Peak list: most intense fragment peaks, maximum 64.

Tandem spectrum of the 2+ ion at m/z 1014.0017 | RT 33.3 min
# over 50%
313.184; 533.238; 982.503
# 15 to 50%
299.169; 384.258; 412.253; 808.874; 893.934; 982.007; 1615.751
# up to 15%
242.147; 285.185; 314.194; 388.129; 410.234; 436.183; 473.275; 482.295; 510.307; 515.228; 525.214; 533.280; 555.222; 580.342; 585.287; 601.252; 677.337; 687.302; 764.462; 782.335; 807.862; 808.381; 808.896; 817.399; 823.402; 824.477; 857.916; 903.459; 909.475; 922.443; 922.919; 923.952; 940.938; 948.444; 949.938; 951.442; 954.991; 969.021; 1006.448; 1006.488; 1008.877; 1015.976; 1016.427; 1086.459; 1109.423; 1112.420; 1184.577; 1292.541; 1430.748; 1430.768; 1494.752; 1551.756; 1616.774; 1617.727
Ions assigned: y3 +C[Carbamidomethyl]EK (436.183) | y4 +P (533.238) | y10 (1292.541) | y13 +PLI (1615.751) | y13^2+ (808.381) | y14^2+ +V (857.916) | b3 +AIG (242.147) | b4 +A (313.184) | b5 +V (412.253) | b14 (1494.752) | y4-H2O (515.228) | b14-CH4SO (1430.768) | a5 (384.258) | int(IQG) (299.169)
Likeliest peptide: AIGAVPLIQGEYM[Oxidation]IPC[Carbamidomethyl]EK plus a sodium ion in place of a proton (+21.982 Da), site not determined (weak)
Neutral mass: 2025.989 Da

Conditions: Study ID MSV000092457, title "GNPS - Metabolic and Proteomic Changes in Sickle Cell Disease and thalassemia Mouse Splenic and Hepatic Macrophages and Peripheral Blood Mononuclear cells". The analysed material came from Mus musculus. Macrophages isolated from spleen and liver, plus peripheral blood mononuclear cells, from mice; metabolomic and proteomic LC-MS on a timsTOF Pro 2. Recorded for this sample: material: spleen macrophages; health: beta-thalassemia; genotype: Hbbth3/+ (heterozygous beta1/beta2 globin deletion). The proteins underwent trypsin digestion. Which instrument? timsTOF Pro 2.